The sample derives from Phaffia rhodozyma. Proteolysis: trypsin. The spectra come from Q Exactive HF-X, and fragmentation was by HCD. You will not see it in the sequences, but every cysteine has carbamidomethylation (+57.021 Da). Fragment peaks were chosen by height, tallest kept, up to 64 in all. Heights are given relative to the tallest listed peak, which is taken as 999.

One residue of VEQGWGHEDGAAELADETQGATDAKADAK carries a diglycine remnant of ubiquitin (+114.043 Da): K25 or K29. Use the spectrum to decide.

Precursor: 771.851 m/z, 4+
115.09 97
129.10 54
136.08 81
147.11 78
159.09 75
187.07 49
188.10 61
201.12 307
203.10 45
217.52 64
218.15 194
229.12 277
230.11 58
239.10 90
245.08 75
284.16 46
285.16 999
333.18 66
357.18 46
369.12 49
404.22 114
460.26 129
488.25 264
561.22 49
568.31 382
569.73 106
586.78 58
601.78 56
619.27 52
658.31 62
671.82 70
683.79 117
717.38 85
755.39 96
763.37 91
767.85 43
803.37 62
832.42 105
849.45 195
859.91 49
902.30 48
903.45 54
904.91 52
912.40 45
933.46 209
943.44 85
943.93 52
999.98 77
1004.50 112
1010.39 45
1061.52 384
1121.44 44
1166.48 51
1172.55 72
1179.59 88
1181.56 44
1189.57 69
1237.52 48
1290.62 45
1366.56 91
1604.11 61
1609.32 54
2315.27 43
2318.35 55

The signal assigned to y1 at 147.11, y2 at 218.15 and y4 at 404.22 is compatible with K25 and not with K29. Modified at K25: VEQGWGHEDGAAELADETQGATDAK[+114.0429]ADAK.

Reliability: very high
Interpreted peaks: {"y1": 147.11, "y2": 218.15, "y3": 333.18, "y4": 404.22, "y6": 717.38, "y7": 832.42, "y8": 933.46, "y9": 1004.50, "y10": 1061.52, "y11": 1189.57, "y12": 1290.62, "y14++": 767.85, "y15++": 803.37, "y16++": 859.91, "b2": 229.12, "b3": 357.18, "b11": 1166.48, "b12": 1237.52, "b12++": 619.27, "b13": 1366.56, "b13++": 683.79, "y1-H2O": 129.10, "y11-NH3": 1172.55, "y11-NH3++": 586.78, "a2": 201.12, "int AD": 187.07, "int TQ": 230.11, "int ED": 245.08, "immonium W": 159.09}